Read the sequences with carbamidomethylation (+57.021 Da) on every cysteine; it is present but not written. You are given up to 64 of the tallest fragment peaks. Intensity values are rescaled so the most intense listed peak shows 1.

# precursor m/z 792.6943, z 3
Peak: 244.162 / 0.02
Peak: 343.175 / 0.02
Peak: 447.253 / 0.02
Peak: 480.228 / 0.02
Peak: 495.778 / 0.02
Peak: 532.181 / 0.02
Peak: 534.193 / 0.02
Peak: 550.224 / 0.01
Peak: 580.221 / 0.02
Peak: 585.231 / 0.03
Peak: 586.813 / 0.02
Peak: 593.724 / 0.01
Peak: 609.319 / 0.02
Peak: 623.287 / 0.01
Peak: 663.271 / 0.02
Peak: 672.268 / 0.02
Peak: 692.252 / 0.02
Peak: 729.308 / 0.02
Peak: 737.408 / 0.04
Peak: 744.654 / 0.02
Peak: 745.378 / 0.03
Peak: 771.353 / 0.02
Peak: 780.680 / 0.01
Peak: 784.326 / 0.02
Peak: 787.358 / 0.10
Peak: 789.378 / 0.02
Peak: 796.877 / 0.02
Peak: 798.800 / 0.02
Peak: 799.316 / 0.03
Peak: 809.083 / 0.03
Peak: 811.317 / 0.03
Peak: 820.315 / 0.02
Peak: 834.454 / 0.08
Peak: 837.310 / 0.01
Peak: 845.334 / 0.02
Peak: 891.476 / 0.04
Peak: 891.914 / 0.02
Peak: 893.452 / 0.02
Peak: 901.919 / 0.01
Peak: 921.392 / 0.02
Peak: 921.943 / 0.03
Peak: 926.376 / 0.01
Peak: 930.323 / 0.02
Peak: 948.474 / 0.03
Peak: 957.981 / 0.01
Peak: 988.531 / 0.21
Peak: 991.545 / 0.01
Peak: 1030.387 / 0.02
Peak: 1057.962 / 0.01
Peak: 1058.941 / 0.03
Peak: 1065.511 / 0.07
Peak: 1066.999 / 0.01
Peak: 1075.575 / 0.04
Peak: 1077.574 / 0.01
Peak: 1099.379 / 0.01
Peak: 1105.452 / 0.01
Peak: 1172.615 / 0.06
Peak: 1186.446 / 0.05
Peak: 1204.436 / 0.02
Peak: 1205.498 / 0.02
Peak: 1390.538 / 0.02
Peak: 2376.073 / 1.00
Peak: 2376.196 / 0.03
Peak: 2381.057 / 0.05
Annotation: {"y2": 244.16, "y6": 737.41, "y7": 834.45, "y8": 891.48, "y9": 988.53, "y10": 1075.58, "y11": 1172.62, "y11 2+": 586.81, "y16 2+": 789.38, "y18 2+": 893.45, "y19 2+": 921.94, "b5": 534.19, "b8": 799.32, "b11": 1030.39, "b13": 1204.44, "y20-H2O 2+": 948.47, "b12-H2O 2+": 550.22, "b13-H2O": 1186.45, "b13-H2O 2+": 593.72, "b18-H2O 2+": 811.32, "b22-H2O 2+": 1057.96, "prec": 2376.07}
Rank 1: SCSQAGHAGSSSSPSPGPPMKHPK, 0.90
Calculated monoisotopic mass: 2375.0747 Da
Precursor error: -5.7 ppm
Matched intensity: 66%
Backbone bonds with an ion: 11 of 23
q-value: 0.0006
Protein match: Nuclear transition protein 2 (Tnp2, P11378)
Residues: 40-63
Taxon: Mus musculus
Neutral mass: 2375.061 Da
Residues whose order the peaks leave open: S1-A5, H7-A8, G9-S11, P19-H22, P23-K24

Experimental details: Species of origin: Mus musculus. The study asks which proteins interact with or lie close to the radial spoke 3 protein CFAP91 in mouse testis and sperm. Testis lysates from wild-type mice and from Cfap91 knockout mice rescued with a CFAP91-BioID2-3xFLAG transgene were immunoprecipitated with anti-FLAG. Sperm from the same genotypes were biotin-labelled and streptavidin pull-downs were analysed by LC-MS/MS. Conditions of this sample: method: nanoLC-MS/MS, timsTOF Pro. Digestion of the proteins employed trypsin.